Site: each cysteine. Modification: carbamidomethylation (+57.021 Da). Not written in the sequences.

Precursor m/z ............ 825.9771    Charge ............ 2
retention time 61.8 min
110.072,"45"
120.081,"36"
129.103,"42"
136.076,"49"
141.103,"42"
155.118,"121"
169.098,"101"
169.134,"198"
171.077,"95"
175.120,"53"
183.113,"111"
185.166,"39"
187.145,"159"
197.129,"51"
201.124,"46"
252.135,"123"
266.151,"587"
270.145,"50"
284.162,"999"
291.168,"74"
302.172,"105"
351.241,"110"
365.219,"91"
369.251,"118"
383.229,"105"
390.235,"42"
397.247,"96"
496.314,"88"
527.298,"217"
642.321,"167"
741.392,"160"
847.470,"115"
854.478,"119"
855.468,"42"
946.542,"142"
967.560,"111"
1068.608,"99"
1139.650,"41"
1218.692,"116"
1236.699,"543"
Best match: ISTIPATLLVDHVGSK
Est. probability: 99%
Runners-up: -
Precursor error: +2.7 ppm | Matched intensity: 64% | Bond coverage: 12 of 15 | Protein: Solute carrier family 2, facilitated glucose transporter member 12 (SLC2A12, Q8TD20) | Location: 329-344 | Taxon: Homo sapiens | Residues whose order the peaks leave open: I1-S2, G14-K16
Fragment annotation:
  110.07 Imm-H
  129.10 y1-H2O
  141.10 internal-PA-CO
  169.10 internal-PA
  183.11 b2-H2O
  201.12 b2
  252.14 internal-PAT-H2O
  270.15 internal-PAT
  284.16 b3-H2O
  291.17 y3
  302.17 b3
  383.23 internal-TIPA
  390.24 y4
  397.25 b4-H2O
  496.31 internal-PATLL
  527.30 y5
  642.32 y6
  741.39 y7
  854.48 y8
  967.56 y9
  1068.61 y10
  1139.65 y11
  1218.69 y12-H2O
  1236.70 y12

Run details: The sample derives from Homo sapiens. MS2 fragmentation method: HCD.